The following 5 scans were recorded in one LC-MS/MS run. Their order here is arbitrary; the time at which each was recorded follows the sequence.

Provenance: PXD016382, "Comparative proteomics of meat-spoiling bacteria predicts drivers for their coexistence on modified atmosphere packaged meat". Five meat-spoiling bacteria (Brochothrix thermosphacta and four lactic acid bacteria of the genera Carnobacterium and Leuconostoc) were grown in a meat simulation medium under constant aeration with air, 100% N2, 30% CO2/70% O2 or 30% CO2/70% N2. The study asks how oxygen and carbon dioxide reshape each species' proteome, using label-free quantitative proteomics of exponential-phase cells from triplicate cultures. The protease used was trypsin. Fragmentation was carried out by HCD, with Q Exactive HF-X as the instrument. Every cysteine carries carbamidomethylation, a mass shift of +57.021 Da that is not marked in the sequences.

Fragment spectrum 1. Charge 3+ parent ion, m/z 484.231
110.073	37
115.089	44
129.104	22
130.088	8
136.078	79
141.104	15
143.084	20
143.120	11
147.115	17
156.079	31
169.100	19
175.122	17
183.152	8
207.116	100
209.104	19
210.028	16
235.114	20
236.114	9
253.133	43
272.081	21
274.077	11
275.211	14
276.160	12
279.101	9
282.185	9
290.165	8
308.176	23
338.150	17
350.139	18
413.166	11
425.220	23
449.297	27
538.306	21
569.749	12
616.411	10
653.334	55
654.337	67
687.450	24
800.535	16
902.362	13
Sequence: AAGIHVTCEVCPH, 99%
Annotated peaks: 115.089: a2, 253.133: y2, 110.073: imm H, 156.079: y1, 308.176: int. GIH, 143.084: b2, 902.362: y7, 569.749: y9^2+, 413.166: y3
Retention time: 34.2 min

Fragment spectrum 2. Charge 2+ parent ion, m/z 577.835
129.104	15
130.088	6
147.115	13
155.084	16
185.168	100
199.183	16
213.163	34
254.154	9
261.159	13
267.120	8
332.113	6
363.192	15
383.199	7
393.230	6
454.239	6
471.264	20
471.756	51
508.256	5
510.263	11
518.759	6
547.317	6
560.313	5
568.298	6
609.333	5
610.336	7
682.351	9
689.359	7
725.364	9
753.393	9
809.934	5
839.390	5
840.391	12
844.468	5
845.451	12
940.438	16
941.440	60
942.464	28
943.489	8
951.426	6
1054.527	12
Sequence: VLPGVEALN[Deamidated]NK, 90%
Annotated peaks: 185.168: a2, 471.756: y9^2+, 213.163: b2, 471.264: y4-H2O, 155.084: int. PG, 129.104: y1-H2O, 261.159: y2, 147.115: y1, 845.451: y8, 254.154: int. PGV, 689.359: y6, 383.199: int. PGVE, 130.088: y1-NH3, 454.239: int. PGVEA, 560.313: y5
Retention time: 44.4 min

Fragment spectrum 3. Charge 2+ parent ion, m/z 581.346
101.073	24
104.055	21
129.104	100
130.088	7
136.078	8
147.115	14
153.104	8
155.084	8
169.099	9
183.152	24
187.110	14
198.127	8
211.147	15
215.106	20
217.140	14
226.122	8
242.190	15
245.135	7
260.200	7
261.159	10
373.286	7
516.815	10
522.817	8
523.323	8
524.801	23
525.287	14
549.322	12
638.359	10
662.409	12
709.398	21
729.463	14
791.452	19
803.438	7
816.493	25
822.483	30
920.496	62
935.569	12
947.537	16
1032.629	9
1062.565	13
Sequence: LKEELFNLR, 99%
Annotated peaks: 920.496: y7, 524.801: y8^2+, 791.452: y6, 242.190: b2, 662.409: y5, 549.322: y4
Retention time: 47.9 min

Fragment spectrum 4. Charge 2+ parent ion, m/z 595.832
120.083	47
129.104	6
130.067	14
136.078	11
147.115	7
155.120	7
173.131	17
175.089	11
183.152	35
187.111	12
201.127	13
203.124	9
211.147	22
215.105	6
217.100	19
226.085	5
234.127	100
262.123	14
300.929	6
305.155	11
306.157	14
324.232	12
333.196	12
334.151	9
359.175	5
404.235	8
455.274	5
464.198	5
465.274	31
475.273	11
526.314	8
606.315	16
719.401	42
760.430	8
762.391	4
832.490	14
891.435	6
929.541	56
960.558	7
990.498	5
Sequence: NFPILMAAWK, 99%
Annotated peaks: 234.127: a2, 929.541: y8, 120.083: imm F, 719.401: y6, 183.152: int. PI-CO, 465.274: y8^2+, 211.147: int. PI, 606.315: y5, 262.123: b2, 832.490: y7, 333.196: y2, 324.232: int. PIL, 475.273: y4, 404.235: y3, 526.314: int. PILMA, 147.115: y1, 129.104: y1-H2O, 359.175: b3, 455.274: int. PILM
Retention time: 60.9 min

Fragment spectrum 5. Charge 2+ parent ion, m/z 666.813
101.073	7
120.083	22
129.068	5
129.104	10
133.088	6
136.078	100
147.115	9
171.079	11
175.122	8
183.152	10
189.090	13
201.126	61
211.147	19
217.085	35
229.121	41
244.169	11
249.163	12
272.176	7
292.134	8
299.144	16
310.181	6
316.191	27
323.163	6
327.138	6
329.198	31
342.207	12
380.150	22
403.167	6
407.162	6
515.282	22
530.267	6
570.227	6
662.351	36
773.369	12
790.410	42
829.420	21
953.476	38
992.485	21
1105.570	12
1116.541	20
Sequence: TDYYQFWGPR, 99%
Annotated peaks: 136.078: imm Y, 790.410: y6, 953.476: y7, 662.351: y5, 217.085: b2, 329.198: y3, 515.282: y4, 120.083: imm F, 380.150: b3, 1116.541: y8, 299.144: int. YY-CO, 189.090: a2, 175.122: y1, 292.134: int. YQ, 101.073: imm Q, 272.176: y2, 327.138: int. YY, 323.163: y5-NH3^2+, 570.227: int. DYYQ
Retention time: 51.7 min